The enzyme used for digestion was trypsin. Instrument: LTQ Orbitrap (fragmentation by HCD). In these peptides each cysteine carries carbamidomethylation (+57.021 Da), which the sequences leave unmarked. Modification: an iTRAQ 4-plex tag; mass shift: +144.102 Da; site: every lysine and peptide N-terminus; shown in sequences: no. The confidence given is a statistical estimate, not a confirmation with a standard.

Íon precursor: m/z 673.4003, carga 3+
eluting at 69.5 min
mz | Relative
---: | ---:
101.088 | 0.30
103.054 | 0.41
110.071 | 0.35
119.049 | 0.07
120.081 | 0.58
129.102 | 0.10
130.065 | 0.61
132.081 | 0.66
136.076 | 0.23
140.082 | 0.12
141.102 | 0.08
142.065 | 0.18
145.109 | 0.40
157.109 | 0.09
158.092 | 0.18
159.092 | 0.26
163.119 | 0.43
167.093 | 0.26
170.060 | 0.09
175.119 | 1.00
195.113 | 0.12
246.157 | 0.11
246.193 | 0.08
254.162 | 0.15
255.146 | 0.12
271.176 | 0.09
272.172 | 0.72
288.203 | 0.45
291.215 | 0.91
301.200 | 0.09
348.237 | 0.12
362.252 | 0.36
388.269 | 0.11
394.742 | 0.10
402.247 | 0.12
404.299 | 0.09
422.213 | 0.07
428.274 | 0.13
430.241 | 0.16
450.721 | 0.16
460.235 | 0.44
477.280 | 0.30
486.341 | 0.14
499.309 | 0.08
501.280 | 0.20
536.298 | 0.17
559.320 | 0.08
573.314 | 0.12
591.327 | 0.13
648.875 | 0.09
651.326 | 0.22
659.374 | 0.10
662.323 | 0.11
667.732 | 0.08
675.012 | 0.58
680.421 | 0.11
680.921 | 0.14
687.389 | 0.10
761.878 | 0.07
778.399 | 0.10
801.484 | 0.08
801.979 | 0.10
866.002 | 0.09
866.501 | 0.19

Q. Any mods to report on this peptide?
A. No, none.

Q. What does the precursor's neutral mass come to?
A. The neutral mass is 2017.179 Da, from (m/z − 1.00728) × 3.

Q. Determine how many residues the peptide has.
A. The peptide is 13 residues long.

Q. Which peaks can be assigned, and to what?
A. 175.119 [y1 +R], 288.203 [y2 +L], 659.374 [y5 +LEE], 559.320 [y8 2+ +GKE], 394.742 [b4 2+], 680.421 [b8 2+], 801.484 [b10 2+ +LE], 866.002 [b11 2+ +E], 157.109 [y1-H2O], 158.092 [y1-NH3], 271.176 [y2-NH3], 667.732 [precursor-NH3 3+], 145.109 [whole tag], 680.921 [b8 2+ isotope], 801.979 [b10 2+ isotope]

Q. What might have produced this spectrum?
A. {"LKEEIGKELEELR": "99%"}

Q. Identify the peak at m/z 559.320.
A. m/z 559.320 is identified as y8 2+, representing the last 8 residues (GKELEELR), charge 2+.

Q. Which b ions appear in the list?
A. b4, b8, b10 and b11.